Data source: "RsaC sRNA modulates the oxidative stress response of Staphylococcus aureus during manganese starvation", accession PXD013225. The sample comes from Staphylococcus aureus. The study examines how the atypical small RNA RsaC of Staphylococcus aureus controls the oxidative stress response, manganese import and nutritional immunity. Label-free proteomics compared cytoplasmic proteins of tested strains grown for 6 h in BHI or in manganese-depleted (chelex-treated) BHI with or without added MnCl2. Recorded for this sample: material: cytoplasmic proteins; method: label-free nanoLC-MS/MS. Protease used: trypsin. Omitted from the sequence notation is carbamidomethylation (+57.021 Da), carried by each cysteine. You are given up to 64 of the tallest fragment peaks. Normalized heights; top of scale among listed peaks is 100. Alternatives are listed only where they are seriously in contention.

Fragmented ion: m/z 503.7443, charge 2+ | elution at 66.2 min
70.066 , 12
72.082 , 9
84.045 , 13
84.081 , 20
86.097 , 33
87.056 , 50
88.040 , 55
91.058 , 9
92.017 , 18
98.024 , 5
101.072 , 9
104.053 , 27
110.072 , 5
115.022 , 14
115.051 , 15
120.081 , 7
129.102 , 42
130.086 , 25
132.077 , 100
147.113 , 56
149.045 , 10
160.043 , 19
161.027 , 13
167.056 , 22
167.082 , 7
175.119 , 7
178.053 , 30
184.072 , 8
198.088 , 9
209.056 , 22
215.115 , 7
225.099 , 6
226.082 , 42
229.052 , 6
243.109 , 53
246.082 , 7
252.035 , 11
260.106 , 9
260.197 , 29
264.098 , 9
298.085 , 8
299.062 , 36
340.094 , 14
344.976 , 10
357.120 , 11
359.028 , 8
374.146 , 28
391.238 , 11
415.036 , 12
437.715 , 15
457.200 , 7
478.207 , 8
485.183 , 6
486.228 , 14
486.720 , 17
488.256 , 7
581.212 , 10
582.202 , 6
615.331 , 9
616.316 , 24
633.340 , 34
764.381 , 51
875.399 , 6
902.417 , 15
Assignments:
* 147.113 = y1
* 260.197 = y2
* 391.238 = y3
* 633.340 = y5
* 764.381 = y6
* 243.109 = b2
* 374.146 = b3
* 129.102 = y1-H2O
* 130.086 = y1-NH3
* 488.256 = y4-NH3
* 616.316 = y5-NH3
* 225.099 = b2-H2O
* 226.082 = b2-NH3
* 357.120 = b3-NH3
* 485.183 = b4-NH3
* 87.056 = a1
* 215.115 = a2
* 260.106 = QM internal
* 84.045 = immonium Q-NH3
* 84.081 = immonium K-NH3
* 86.097 = immonium L/I
* 101.072 = immonium Q
* 104.053 = immonium M
Interpretation: NQMQNMLK
Est. probability: 0.99
Modifications: none
Matched intensity: 49%
Bonds covered: 5 of 7
Precursor neutral mass: 1005.474 Da
Residues the ladder does not order: N1-Q2, Q4-N5